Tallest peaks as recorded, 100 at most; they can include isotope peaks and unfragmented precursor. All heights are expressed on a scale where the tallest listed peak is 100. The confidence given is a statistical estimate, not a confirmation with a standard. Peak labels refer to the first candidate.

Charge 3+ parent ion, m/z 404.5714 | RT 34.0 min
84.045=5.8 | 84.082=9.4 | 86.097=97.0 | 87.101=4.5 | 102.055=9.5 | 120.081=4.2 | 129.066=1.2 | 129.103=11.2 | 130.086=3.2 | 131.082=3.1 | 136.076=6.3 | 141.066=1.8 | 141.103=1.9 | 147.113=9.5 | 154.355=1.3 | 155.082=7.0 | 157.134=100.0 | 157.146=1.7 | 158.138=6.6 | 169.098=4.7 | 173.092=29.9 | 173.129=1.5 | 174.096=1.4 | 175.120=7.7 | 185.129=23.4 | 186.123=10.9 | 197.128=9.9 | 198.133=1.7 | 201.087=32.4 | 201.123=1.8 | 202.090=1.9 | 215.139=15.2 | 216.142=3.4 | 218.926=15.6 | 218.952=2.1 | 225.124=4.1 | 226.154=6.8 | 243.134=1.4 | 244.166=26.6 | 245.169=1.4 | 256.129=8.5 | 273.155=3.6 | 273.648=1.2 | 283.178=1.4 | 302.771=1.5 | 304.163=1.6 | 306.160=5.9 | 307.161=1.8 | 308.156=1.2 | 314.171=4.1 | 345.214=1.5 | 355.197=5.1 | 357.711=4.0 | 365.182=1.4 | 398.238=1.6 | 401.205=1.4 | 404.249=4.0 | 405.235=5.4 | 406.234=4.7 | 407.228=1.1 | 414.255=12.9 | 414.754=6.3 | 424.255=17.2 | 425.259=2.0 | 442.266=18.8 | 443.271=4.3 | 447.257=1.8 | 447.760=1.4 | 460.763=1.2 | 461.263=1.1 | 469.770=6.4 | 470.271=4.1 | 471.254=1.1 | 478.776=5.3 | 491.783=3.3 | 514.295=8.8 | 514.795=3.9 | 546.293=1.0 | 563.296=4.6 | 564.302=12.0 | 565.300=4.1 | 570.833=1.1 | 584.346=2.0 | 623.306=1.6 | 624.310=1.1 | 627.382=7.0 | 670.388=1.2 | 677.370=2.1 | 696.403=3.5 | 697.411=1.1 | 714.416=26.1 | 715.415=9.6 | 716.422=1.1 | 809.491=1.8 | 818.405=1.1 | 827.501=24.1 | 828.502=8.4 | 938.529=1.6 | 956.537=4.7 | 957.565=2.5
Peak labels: y1 at 147.113; y2 at 244.166; y3 at 345.214; y4 at 442.266; y5 at 627.382; y6 at 714.416; y6²⁺ at 357.711; y7 at 827.501; y7²⁺ at 414.255; y8 at 956.537; y8²⁺ at 478.776; y9²⁺ at 514.295; y10²⁺ at 570.833; b2 at 185.129; y1-H2O at 129.103; y1-NH3 at 130.086; y2-H2O at 226.154; y4-H2O at 424.255; y6-H2O at 696.403; y7-H2O at 809.491; y8-H2O at 938.529; y8-H2O²⁺ at 469.770; a2 at 157.134; internal AE-CO at 173.092; internal LS-CO at 173.129; internal AE at 201.087; internal LS at 201.123; internal EL-CO at 215.139; internal EL-H2O at 225.124; internal EL at 243.134; internal SK(cam) at 273.155; internal K(cam)P at 283.178; internal LAE at 314.171; internal AELS at 401.205; internal SK(cam)PT at 471.254; imm. E-H2O at 84.045; imm. K-NH3 at 84.082; imm. L/I at 86.097; imm. E at 102.055; imm. L/I M+1 at 87.101; a2 M+1 at 158.138; internal AE-CO M+1 at 174.096; internal AE M+1 at 202.090; internal EL-CO M+1 at 216.142; y2 M+1 at 245.169; y7²⁺ M+1 at 414.754; y4-H2O M+1 at 425.259; y4 M+1 at 443.271; y8-H2O²⁺ M+1 at 470.271; y9²⁺ M+1 at 514.795; y6-H2O M+1 at 697.411; y6 M+1 at 715.415; y6 M+2 at 716.422; y7 M+1 at 828.502
Proposed peptide: ALAELSK(cam)PTPK (highly likely)
PTMs: carbamidomethylation on K7 | Calculated mass: 1210.6921 Da | Error: +0.2 ppm | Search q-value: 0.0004 | Source protein: ATP synthase F(0) complex subunit e, mitochondrial (ATPsynE, O77134) | Location: 70-80 | Organism: Drosophila melanogaster

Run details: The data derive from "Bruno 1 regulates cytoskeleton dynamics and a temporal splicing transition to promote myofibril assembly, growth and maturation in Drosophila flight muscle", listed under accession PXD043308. Derived from Drosophila melanogaster. Sample details: material: flight muscle. The digesting enzyme was trypsin. Instrument: Q Exactive HF, HCD.